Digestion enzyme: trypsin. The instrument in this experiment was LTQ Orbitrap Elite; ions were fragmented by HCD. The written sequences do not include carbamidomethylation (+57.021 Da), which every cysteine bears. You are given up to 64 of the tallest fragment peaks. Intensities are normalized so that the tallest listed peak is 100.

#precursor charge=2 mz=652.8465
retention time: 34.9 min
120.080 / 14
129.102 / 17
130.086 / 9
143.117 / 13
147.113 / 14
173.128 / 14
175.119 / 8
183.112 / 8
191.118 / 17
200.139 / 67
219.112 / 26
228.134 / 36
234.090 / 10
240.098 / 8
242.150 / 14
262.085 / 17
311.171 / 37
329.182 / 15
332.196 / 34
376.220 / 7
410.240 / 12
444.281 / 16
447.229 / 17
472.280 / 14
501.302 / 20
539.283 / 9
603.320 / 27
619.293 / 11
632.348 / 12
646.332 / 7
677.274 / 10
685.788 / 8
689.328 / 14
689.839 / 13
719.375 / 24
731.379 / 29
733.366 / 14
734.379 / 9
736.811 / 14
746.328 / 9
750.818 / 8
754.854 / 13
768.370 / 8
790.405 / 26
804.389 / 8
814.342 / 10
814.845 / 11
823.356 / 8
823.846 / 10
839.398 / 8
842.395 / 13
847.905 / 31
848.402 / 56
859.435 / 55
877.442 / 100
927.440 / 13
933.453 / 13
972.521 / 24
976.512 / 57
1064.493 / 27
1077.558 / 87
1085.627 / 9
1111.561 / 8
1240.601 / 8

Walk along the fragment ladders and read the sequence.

Precursor m/z = 652.8465, charge = 2+, neutral mass = 1303.678 Da.

y series | from C-terminus | start H2O + H+ (19.018):
y1 147.113: +128.095 = K
y? 444.281: +297.168 = an unresolved gap
y? 501.302: +57.021 = G
y? 632.348: +131.046 = M
y? 719.375: +87.027 = S
y? 790.405: +71.030 = A
y? 877.442: +87.037 = S
y? 976.512: +99.070 = V
y? 1077.558: +101.046 = T
Spacing between the final y ion and MH+: 227.13 = a gap consistent with A + R, or L/I + N, or Q + V

b series read N-terminus first; origin at a proton (1.007):
b2 228.134: +227.127 = a gap consistent with A + R, or L/I + N, or Q + V
b3 329.182: +101.048 = T
b? 804.389: +475.207 = an unresolved gap

Combined: (227.127 Da)TVSASMG(297.168 Da)K. These steps give only the mass of each gap.

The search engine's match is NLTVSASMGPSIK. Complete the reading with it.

- NL: calculated 227.127, observed 227.127
- PSI: calculated 297.169, observed 297.168
Peptide mass: 1303.681 Da (calculated).

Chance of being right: 0.99
Annotated peaks:
y1+	147.113
y4+	444.281
y5+	501.302
y6+	632.348
y7+	719.375
y8+	790.405
y9+	877.442
y10+	976.512
y11+	1077.558
y11++	539.283
b2+	228.134
b3+	329.182
b8+	804.389
y1-H2O+	129.102
y1-NH3+	130.086
y9-H2O+	859.435
b3-H2O+	311.171
b4-H2O+	410.240
a2+	200.139